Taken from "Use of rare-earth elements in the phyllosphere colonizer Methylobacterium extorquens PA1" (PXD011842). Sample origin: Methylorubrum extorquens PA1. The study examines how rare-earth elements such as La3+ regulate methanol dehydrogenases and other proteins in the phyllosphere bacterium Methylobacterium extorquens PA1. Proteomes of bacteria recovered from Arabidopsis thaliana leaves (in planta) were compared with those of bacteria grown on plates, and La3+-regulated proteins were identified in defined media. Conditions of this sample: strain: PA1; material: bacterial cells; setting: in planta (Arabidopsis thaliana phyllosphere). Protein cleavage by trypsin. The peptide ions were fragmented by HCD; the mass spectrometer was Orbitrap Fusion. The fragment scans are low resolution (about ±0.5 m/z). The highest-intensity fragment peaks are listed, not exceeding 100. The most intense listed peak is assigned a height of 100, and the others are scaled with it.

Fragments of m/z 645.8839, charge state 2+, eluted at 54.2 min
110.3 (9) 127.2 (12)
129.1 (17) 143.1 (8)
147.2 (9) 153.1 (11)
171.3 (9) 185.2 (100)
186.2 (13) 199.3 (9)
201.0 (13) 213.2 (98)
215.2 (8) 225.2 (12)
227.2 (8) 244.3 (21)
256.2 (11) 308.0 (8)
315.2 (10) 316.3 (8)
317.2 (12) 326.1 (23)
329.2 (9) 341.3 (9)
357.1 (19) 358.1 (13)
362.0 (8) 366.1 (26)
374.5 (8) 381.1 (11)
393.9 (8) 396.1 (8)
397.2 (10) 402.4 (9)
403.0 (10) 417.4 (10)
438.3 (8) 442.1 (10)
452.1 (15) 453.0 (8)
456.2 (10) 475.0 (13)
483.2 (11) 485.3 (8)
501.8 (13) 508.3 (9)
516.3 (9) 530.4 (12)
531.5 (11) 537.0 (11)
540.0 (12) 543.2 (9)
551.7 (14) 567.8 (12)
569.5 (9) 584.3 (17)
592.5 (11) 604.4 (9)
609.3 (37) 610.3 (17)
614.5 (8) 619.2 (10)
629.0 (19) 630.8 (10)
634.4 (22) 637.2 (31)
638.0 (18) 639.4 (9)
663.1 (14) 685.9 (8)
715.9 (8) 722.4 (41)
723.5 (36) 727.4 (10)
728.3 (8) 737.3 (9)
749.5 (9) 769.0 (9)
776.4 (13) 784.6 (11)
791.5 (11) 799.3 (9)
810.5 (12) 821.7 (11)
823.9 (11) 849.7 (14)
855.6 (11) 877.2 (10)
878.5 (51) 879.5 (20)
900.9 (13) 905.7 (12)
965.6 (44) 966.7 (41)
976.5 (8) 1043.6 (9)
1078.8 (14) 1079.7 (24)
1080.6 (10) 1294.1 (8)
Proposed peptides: {"VILSGVLPMHPK": "99%"}
Mods: none
Theoretical neutral mass: 1289.7530 Da
Precursor mass error: +0.2 ppm
Cleavages seen: 7 of 11
Protein match: DNA-directed RNA polymerase subunit beta' (rpoC, A9W8N9)
Position in protein: 585-596
Taxon: Methylorubrum extorquens
Stretches of unproven order: V1-I2, G5-V6, P8-H10
Ion assignments: 129.1 is y1-H2O, 147.2 is y1, 185.2 is a2, 213.2 is b2, 227.2 is y2-NH3, 244.3 is y2, 540.0 is y10++, 569.5 is b6, 609.3 is y5, 610.3 is y5 13C, 637.2 is prec-H2O++, 722.4 is y6, 878.5 is y8, 879.5 is y8 13C, 965.6 is y9, 1078.8 is y10